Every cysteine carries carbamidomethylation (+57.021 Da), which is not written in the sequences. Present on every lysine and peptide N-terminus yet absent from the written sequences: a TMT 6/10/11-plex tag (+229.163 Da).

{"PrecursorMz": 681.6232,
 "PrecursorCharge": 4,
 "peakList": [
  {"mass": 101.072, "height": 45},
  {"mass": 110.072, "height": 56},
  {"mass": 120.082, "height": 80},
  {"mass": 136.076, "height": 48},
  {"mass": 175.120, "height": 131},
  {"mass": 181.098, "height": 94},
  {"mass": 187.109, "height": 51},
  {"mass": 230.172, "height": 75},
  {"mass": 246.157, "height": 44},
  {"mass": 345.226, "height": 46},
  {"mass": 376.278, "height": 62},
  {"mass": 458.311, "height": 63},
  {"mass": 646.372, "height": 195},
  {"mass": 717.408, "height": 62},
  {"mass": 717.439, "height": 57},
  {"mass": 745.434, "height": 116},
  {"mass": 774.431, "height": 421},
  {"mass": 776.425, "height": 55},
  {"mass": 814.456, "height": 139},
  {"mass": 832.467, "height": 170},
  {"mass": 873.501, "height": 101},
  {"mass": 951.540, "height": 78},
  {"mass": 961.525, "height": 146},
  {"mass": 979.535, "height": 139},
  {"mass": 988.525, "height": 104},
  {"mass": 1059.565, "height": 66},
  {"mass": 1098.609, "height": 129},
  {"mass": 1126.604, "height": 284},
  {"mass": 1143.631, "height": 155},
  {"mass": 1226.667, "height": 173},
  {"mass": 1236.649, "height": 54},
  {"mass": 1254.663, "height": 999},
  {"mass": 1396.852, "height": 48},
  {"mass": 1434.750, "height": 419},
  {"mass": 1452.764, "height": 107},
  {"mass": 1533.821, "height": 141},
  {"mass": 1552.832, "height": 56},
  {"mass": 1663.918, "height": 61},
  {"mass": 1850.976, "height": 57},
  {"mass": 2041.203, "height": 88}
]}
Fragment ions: 175.120 [y1], 246.157 [y2], 345.226 [y3], 458.311 [y4], 646.372 [y6], 717.408 [y7], 774.431 [y8], 873.501 [y9], 988.525 [y10], 1059.565 [y11], 745.434 [b5], 832.467 [b6], 979.535 [b7], 1126.604 [b8], 1254.663 [b9], 1452.764 [b11], 776.425 [b12(2+)], 1850.976 [b15], 814.456 [b6-H2O], 961.525 [b7-H2O], 1236.649 [b9-H2O], 1434.750 [b11-H2O], 1533.821 [b12-H2O], 717.439 [a5], 951.540 [a7], 1098.609 [a8], 1226.667 [a9], 101.072 [immonium Q], 110.072 [immonium H], 120.082 [immonium F], 230.172 [tag ion]
Possible identities:
1. HALGHSFFQPTVLADVGAGMLVAR - 0.99
PTMs: only the fixed ones
Molecular formula: C121[13C]4H196N33[15N]O32S
Calculated mass: 2722.4580 Da
Precursor mass error: +2.1 ppm
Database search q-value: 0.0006
Protein: NADP-dependent succinate-semialdehyde dehydrogenase I (gabD3, Q0K100)
Position in protein: 360-383
Observed mass: 2722.464 Da

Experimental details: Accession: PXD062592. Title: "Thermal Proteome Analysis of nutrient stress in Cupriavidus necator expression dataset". The sample derives from Cupriavidus necator H16. The sample: strain: H16; material: cells. Digest: trypsin. The mass spectrometer was Q Exactive. Fragment m/z values are singly charged equivalents where a charge could be assigned, and as recorded otherwise.